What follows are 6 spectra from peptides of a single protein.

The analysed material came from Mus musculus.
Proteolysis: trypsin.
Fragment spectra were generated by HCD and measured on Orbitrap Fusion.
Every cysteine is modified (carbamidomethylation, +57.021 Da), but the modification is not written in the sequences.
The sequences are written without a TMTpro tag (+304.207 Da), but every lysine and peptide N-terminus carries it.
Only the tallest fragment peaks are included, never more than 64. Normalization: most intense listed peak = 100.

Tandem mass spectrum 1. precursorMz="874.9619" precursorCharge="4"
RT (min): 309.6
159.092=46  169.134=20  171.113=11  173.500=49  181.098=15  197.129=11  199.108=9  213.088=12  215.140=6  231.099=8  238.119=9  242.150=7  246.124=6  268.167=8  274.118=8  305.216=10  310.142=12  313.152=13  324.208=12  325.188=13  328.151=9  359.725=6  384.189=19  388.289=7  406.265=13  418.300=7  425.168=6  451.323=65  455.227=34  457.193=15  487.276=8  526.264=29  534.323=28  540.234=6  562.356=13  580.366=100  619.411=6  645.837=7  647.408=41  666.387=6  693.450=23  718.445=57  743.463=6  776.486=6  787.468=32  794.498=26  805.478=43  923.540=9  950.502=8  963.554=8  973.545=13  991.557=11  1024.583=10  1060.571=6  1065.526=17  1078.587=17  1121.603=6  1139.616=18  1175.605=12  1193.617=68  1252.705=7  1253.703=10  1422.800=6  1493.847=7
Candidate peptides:
#1 TQLASWSDPTEETGPVAGILDTETLEK | secure
Annotation: 451.323 (y1 +K); 580.366 (y2 +E); 693.450 (y3 +L); 794.498 (y4 +T); 923.540 (y5 +E); 1024.583 (y6 +T); 1139.616 (y7 +D); 1252.705 (y8 +L); 1422.800 (y10 +GI); 1493.847 (y11 +A); 406.265 (b1 +T); 534.323 (b2 +Q); 647.408 (b3 +L); 718.445 (b4 +A); 805.478 (b5 +S); 991.557 (b6 +W); 1078.587 (b7 +S); 1193.617 (b8 +D); 562.356 (y2-H2O); 776.486 (y4-H2O); 1121.603 (y7-H2O); 787.468 (b5-H2O); 973.545 (b6-H2O); 1060.571 (b7-H2O); 1175.605 (b8-H2O); 619.411 (a3); 169.134 (PV-CO internal); 171.113 (VA internal); 181.098 (PT-H2O internal); 197.129 (PV internal); 199.108 (PT internal); 213.088 (DP internal); 215.140 (TL internal); 231.099 (TE internal); 242.150 (QL internal); 246.124 (SW-CO internal); 268.167 (PVA internal); 274.118 (SW internal); 310.142 (PTE-H2O internal); 325.188 (GPVA internal); 328.151 (PTE internal); 457.193 (PTEE internal); 159.092 (immonium W); 305.216 (whole tag); 1253.703 (y8 isotope)

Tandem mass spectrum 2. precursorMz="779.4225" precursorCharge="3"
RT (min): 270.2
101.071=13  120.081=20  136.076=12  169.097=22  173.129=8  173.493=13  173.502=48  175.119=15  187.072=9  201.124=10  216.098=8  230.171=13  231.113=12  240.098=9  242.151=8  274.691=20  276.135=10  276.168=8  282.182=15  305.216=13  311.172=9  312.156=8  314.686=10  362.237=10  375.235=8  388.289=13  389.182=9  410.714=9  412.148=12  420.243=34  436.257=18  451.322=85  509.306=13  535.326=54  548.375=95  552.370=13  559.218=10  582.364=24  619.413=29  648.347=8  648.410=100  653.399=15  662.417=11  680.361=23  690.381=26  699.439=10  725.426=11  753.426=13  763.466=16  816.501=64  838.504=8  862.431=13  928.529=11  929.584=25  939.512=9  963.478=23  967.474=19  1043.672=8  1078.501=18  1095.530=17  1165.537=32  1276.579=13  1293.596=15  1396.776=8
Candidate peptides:
#1 DPYTGEQISLFQAMK | secure
Annotation: 451.322 (y1 +K); 582.364 (y2 +M); 653.399 (y3 +A); 928.529 (y5 +FQ); 420.243 (b1 +D); 680.361 (b3 +PY); 967.474 (b6 +TGE); 1095.530 (b7 +Q); 1078.501 (b7-NH3); 101.071 (immonium Q); 120.081 (immonium F); 136.076 (immonium Y); 305.216 (whole tag)
Likely also present: MVIPALIQSDTGDSVEVTR, 3+, precursor 779.09. Ions: 175.119 (y1); 276.168 (y2); 375.235 (y3); 535.326 (b2); 648.410 (b3); 690.381 (y6); 816.501 (b5); 862.431 (y8); 929.584 (b6); 963.478 (y9); 1165.537 (y11); 1293.596 (y12)

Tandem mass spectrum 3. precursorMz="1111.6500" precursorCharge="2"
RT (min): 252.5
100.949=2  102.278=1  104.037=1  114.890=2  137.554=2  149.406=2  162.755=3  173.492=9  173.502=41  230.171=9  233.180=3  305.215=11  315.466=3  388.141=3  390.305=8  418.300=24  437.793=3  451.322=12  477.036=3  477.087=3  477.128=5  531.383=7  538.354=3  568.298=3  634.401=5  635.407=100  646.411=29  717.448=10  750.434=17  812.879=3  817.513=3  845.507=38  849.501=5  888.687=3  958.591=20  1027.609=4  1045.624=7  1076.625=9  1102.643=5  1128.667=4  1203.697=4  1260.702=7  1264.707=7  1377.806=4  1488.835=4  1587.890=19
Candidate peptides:
#1 LLDAQLSTGGIVDPSK | secure
Annotation: 451.322 (y1 +K); 538.354 (y2 +S); 635.407 (y3 +P); 750.434 (y4 +D); 849.501 (y5 +V); 1076.625 (y8 +GGI); 1264.707 (y10 +ST); 418.300 (b1 +L); 531.383 (b2 +L); 646.411 (b3 +D); 717.448 (b4 +A); 845.507 (b5 +Q); 958.591 (b6 +L); 1045.624 (b7 +S); 1203.697 (b9 +TG); 1587.890 (b13); 1488.835 (y12-NH3); 1027.609 (b7-H2O); 1128.667 (b8-H2O); 390.305 (a1); 817.513 (a5); 1102.643 (precursor-H2O++); 305.215 (whole tag)

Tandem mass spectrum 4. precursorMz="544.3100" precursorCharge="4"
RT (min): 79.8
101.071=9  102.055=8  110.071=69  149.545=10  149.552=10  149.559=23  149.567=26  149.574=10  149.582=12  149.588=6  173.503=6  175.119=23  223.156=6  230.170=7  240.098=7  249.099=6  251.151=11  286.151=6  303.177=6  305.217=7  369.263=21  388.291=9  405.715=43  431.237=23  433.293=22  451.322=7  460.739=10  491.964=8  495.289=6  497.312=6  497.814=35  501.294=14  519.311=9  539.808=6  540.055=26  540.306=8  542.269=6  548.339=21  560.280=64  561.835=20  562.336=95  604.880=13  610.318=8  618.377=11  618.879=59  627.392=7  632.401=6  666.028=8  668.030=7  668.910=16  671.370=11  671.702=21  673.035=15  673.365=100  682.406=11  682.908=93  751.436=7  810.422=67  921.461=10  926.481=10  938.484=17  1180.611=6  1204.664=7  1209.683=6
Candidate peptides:
#1 KQEELQHLEQQR | secure
Annotation: 175.119 (y1 +R); 303.177 (y2 +Q); 431.237 (y3 +Q); 560.280 (y4 +E); 673.365 (y5 +L); 810.422 (y6 +H); 405.715 (y6++); 938.484 (y7 +Q); 1180.611 (y9 +EL); 369.263 (b1++ +K); 433.293 (b2++ +Q); 497.814 (b3++ +E); 562.336 (b4++ +E); 618.879 (b5++ +L); 682.908 (b6++ +Q); 751.436 (b7++ +H); 501.294 (b7+++); 286.151 (y2-NH3); 542.269 (y4-H2O); 921.461 (y7-NH3); 460.739 (y7-H2O++); 539.808 (precursor-H2O++++); 540.055 (precursor-NH3++++); 223.156 (HL-CO internal); 251.151 (HL internal); 101.071 (immonium Q); 102.055 (immonium E); 110.071 (immonium H); 305.217 (whole tag); 540.306 (precursor-NH3++++ isotope)

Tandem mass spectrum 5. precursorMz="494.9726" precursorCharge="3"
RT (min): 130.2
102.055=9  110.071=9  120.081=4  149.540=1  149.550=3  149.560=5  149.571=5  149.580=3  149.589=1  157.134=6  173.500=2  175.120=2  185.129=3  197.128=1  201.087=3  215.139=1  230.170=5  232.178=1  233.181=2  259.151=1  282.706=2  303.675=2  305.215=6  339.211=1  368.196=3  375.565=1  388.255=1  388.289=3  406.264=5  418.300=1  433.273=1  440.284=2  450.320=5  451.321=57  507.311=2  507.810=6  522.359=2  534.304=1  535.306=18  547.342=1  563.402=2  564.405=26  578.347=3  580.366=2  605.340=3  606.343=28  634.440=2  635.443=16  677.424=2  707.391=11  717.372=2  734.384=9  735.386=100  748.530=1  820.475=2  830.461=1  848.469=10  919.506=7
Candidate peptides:
#1 TEAEIALK | secure
Annotation: 451.321 (y1 +K); 564.405 (y2 +L); 282.706 (y2++); 635.443 (y3 +A); 748.530 (y4 +I); 406.264 (b1 +T); 535.306 (b2 +E); 606.343 (b3 +A); 735.386 (b4 +E); 848.469 (b5 +I); 919.506 (b6 +A); 717.372 (b4-H2O); 830.461 (b5-H2O); 507.311 (a2); 578.347 (a3); 707.391 (a4); 820.475 (a5); 157.134 (IA-CO internal); 185.129 (IA internal); 201.087 (EA internal); 102.055 (immonium E); 305.215 (whole tag)

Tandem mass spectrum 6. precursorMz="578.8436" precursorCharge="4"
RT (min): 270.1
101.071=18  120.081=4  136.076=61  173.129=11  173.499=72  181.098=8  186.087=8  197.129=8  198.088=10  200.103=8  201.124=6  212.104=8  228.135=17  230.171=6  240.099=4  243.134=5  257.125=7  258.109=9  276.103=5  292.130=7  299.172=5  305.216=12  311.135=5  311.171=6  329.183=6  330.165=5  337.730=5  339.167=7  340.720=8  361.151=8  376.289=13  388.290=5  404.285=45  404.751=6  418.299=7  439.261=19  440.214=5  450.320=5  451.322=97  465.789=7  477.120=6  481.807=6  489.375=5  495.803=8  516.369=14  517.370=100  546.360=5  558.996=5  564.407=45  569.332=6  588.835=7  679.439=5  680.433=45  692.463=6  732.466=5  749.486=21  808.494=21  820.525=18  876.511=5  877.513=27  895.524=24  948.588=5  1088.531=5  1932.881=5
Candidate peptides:
#1 VIYQSLEGAVQAGQLK | secure
Annotation: 451.322 (y1 +K); 564.407 (y2 +L); 692.463 (y3 +Q); 749.486 (y4 +G); 820.525 (y5 +A); 948.588 (y6 +Q); 404.285 (b1 +V); 517.370 (b2 +I); 680.433 (b3 +Y); 808.494 (b4 +Q); 895.524 (b5 +S); 732.466 (y4-NH3); 877.513 (b5-H2O); 376.289 (a1); 489.375 (a2); 173.129 (SL-CO internal); 186.087 (GQ internal); 200.103 (QA internal); 201.124 (SL internal); 228.135 (VQ internal); 240.099 (EGA-H2O internal); 243.134 (LE internal); 257.125 (QAG internal); 258.109 (EGA internal); 292.130 (YQ internal); 299.172 (AVQ internal); 311.171 (QSL-H2O internal); 329.183 (QSL internal); 330.165 (SLE internal); 101.071 (immonium Q); 136.076 (immonium Y); 305.216 (whole tag)

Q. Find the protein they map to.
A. Plectin (Plec, Q9QXS1).